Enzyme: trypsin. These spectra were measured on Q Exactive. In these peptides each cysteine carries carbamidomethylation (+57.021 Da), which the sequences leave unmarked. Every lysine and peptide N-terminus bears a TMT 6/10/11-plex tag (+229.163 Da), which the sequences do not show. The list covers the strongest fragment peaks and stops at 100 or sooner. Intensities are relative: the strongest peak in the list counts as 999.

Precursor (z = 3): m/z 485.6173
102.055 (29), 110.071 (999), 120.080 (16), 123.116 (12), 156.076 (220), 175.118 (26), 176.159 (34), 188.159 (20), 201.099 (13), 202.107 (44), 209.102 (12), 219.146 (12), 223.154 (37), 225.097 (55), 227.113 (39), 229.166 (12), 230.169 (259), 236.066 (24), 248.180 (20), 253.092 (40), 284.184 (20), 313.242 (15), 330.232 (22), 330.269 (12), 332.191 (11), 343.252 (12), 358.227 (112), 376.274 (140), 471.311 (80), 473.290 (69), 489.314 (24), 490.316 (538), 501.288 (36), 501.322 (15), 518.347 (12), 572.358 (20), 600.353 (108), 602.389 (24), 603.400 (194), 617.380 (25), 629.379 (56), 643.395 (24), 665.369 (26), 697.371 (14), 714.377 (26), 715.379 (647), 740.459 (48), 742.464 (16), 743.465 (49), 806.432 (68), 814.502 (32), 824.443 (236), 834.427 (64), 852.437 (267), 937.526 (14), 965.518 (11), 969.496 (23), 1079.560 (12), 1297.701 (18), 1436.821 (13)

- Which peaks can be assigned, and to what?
  376.27: y(1)+ +K, 490.32: y(2)+ +N, 603.40: y(3)+ +I, 740.46: y(4)+ +H, 358.23: b(1)+ +Q, 471.31: b(2)+ +L, 600.35: b(3)+ +E, 715.38: b(4)+ +D, 852.44: b(5)+ +H, 965.52: b(6)+ +I, 1079.56: b(7)+ +N, 473.29: y(2)-NH3+, 697.37: b(4)-H2O+, 834.43: b(5)-H2O+, 330.23: a(1)+, 572.36: a(3)+, 824.44: a(5)+, 937.53: a(6)+, 225.10: int. DH-CO, 253.09: int. DH, 102.06: immonium E, 110.07: immonium H, 230.17: intact tag

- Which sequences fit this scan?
  QLEDHINK
Certainty: 0.99
Other contenders: none close

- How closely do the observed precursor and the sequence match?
  Theory gives m/z 485.6171; the error is then +0.4 ppm.

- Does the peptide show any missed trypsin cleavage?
  None present.